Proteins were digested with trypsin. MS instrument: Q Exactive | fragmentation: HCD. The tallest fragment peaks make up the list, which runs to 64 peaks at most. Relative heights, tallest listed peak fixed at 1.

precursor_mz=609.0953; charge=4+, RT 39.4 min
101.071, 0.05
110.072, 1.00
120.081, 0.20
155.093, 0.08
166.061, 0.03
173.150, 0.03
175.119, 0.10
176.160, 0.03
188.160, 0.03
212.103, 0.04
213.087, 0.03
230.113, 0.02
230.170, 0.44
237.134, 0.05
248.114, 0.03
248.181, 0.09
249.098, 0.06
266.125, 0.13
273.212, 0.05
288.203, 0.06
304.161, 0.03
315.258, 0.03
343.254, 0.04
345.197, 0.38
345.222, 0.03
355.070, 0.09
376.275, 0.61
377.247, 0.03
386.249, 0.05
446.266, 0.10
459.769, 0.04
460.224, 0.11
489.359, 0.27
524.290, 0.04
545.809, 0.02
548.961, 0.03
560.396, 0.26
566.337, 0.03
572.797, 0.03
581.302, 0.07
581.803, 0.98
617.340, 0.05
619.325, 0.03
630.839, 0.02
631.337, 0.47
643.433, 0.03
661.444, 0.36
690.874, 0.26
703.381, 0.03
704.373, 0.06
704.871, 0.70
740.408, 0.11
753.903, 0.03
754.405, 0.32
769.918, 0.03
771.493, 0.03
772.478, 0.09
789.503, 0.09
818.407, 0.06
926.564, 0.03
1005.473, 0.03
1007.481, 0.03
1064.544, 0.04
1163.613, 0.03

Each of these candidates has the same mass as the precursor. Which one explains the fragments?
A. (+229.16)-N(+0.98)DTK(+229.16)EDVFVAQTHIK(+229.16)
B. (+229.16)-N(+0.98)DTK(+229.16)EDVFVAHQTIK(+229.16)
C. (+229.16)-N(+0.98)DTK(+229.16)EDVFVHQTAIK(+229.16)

C: (+229.16)-N(+0.98)DTK(+229.16)EDVFVHQTAIK(+229.16). Number of matched b and y ions: 11 for A, 11 for B and 15 for C.

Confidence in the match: secure
Ion assignments:
- 101.071: imm. Q
- 110.072: imm. H
- 120.081: imm. F
- 212.103: internal QT-18
- 230.113: internal QT
- 230.170: intact tag
- 237.134: internal VH
- 266.125: internal HQ
- 345.197: b(1)
- 376.275: y(1)
- 386.249: y(5)-18^2
- 459.769: b(4)^2
- 460.224: b(2)
- 489.359: y(2)
- 524.290: b(5)^2
- 548.961: b(10)^3
- 560.396: y(3)
- 572.797: b(6)-18^2
- 581.803: b(6)^2
- 631.337: b(7)^2
- 643.433: y(4)-18
- 661.444: y(4)
- 703.381: internal DTK(+229.16)E
- 704.871: b(8)^2
- 754.405: b(9)^2
- 771.493: y(5)-18
- 772.478: y(5)-17
- 789.503: y(5)
- 926.564: y(6)